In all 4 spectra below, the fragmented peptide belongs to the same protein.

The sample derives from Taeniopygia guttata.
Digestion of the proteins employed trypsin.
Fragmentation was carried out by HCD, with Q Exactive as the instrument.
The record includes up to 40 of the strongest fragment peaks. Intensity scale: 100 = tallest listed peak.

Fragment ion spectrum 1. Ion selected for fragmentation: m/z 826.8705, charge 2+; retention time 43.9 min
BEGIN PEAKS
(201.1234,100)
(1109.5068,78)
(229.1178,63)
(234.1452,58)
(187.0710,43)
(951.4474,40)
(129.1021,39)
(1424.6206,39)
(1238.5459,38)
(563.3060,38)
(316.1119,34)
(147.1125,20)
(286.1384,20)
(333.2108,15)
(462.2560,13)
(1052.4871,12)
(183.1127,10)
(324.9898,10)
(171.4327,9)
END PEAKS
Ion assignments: 147.1125 (y1 +K); 234.1452 (y2 +S); 333.2108 (y3 +V); 462.2560 (y4 +E); 563.3060 (y5 +T); 951.4474 (y8 +C(cam)EV); 1052.4871 (y9 +T); 1109.5068 (y10 +G); 1238.5459 (y11 +E); 1424.6206 (y13 +GE); 229.1178 (b2 +VE); 286.1384 (b3 +G); 129.1021 (y1-H2O); 201.1234 (a2); 187.0710 (int(EG)); 316.1119 (int(EGE))
Best candidate: VEGEEGTC(cam)EVTEVSK (very strong, 99%)

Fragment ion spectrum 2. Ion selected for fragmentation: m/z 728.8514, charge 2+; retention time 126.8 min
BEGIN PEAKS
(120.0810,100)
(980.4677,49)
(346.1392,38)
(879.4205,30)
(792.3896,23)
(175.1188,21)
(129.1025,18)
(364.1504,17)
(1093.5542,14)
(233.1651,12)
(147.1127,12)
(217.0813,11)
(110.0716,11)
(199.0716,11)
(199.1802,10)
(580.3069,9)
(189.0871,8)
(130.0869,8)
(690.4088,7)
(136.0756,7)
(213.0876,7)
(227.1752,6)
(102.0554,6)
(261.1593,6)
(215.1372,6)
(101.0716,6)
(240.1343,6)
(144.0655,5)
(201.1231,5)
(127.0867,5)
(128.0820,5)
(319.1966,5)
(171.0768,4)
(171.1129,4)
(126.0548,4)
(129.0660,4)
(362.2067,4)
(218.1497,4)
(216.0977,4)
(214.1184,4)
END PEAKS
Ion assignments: 175.1188 (y1 +R); 580.3069 (y4 +ELY); 792.3896 (y6 +PD); 879.4205 (y7 +S); 980.4677 (y8 +T); 1093.5542 (y9 +L); 217.0813 (b2 +DT); 364.1504 (b3 +F); 199.0716 (b2-H2O); 346.1392 (b3-H2O); 189.0871 (a2); 213.0876 (int(PD)); 215.1372 (int(LT)); 233.1651 (int(FL-CO)); 261.1593 (int(FL)); 362.2067 (int(TFL)); 102.0554 (imm. E); 120.0810 (imm. F); 136.0756 (imm. Y)
Best candidate: DTFLTSPDELYR (very strong, 99%)

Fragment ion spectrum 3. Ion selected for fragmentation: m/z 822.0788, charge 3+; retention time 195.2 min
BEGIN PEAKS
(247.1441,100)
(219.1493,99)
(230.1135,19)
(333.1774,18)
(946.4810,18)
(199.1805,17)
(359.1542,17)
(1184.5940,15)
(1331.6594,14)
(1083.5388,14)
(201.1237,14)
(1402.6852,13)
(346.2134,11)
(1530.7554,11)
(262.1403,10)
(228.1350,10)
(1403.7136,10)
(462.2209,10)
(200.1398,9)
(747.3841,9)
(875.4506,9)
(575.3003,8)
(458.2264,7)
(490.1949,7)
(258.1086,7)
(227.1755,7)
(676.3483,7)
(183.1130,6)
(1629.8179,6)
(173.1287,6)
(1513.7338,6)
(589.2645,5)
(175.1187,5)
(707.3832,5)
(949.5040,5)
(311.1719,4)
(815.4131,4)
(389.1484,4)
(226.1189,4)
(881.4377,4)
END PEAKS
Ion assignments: 262.1403 (y2 +DK); 333.1774 (y3 +A); 462.2209 (y4 +E); 575.3003 (y5 +L); 676.3483 (y6 +T); 747.3841 (y7 +A); 875.4506 (y8 +Q); 946.4810 (y9 +A); 1083.5388 (y10 +H); 1184.5940 (y11 +T); 1331.6594 (y12 +F); 1402.6852 (y13 +A); 1530.7554 (y14 +Q); 1629.8179 (y15 +V); 815.4131 (y15^2+); 247.1441 (b2 +VF); 346.2134 (b3 +V); 1513.7338 (y14-NH3); 219.1493 (a2); 173.1287 (int(VT-CO)); 183.1130 (int(VT-H2O)); 200.1398 (int(VQ-CO)); 201.1237 (int(VT)); 228.1350 (int(VQ)); 230.1135 (int(TQ)); 258.1086 (int(QE)); 359.1542 (int(TQE)); 389.1484 (int(QEM)); 458.2264 (int(VTQE)); 490.1949 (int(TQEM))
Best candidate: VFVTQEMVQAFTHAQATLEADK (very strong, 99%)

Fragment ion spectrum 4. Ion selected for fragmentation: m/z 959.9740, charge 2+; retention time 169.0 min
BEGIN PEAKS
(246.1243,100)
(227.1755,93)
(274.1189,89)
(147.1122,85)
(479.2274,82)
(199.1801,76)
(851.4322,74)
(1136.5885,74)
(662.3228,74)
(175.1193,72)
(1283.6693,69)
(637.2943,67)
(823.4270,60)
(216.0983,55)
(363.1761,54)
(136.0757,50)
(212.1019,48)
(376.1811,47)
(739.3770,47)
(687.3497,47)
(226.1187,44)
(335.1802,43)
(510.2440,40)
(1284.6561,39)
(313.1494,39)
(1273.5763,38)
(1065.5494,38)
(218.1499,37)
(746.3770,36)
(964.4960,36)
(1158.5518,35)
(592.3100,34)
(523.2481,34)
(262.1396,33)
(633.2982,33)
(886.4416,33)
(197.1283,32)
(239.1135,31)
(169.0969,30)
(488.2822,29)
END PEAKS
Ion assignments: 147.1122 (y1 +K); 262.1396 (y2 +D); 376.1811 (y3 +N); 523.2481 (y4 +F); 637.2943 (y5 +N); 851.4322 (y7 +TL); 964.4960 (y8 +I); 1065.5494 (y9 +T); 1136.5885 (y10 +A); 1283.6693 (y11 +F); 739.3770 (y13^2+ +GH); 823.4270 (y15^2+ +PA); 274.1189 (b2 +SW); 246.1243 (a2); 169.0969 (int(PA)); 226.1187 (int(PAG)); 363.1761 (int(PAGH)); 510.2440 (int(PAGHF))
Best candidate: SWPAGHFATITLNFNDK (very strong, 99%)

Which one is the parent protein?
Activator of 90 kDa heat shock protein ATPase homolog 1 (AHSA1, B5FYT0).

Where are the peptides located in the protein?
VEGEEGTCEVTEVSK (49-63), DTFLTSPDELYR (215-226), VFVTQEMVQAFTHAQATLEADK (227-248), SWPAGHFATITLNFNDK (280-296).

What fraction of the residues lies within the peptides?
Coverage 19% (66/340 residues).